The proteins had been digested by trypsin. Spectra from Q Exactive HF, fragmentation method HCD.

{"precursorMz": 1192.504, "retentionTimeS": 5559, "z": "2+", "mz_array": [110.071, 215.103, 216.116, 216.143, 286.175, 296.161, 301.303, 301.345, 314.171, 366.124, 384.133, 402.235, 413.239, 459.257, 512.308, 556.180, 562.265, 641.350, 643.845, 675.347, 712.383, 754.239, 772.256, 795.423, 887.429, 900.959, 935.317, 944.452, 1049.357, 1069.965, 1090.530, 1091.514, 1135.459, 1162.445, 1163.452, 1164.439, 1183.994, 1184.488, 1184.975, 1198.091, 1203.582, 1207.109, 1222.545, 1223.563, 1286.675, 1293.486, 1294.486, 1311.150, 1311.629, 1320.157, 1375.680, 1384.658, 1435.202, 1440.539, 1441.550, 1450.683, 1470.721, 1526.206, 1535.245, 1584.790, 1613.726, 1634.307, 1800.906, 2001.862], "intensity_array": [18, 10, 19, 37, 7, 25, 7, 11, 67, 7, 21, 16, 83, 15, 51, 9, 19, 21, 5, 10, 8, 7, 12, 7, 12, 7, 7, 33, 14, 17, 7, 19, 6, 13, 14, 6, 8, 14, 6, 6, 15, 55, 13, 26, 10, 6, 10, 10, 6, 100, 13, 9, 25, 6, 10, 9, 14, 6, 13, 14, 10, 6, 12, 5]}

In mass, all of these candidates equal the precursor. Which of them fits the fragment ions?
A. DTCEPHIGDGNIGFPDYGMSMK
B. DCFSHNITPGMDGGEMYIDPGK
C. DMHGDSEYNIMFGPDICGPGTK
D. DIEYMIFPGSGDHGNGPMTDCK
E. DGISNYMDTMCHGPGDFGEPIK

C, DMHGDSEYNIMFGPDICGPGTK. Counting the matched b and y ions gives 0 for A, 0 for B, 16 for C, 0 for D and 0 for E.

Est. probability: 99%
Identified fragments: [(402.235, "y4+"), (459.257, "y5+"), (562.265, "y6+"), (675.347, "y7+"), (887.429, "y9+"), (944.452, "y10+"), (1091.514, "y11+"), (1222.545, "y12+"), (384.133, "b3+"), (556.180, "b5+"), (772.256, "b7+"), (935.317, "b8+"), (1049.357, "b9+"), (1162.445, "b10+"), (1293.486, "b11+"), (1440.539, "b12+"), (366.124, "b3-H2O+"), (754.239, "b7-H2O+"), (1183.994, "prec-NH3++"), (110.071, "immonium H"), (1163.452, "b10+ iso1"), (1184.488, "prec-NH3++ iso1")]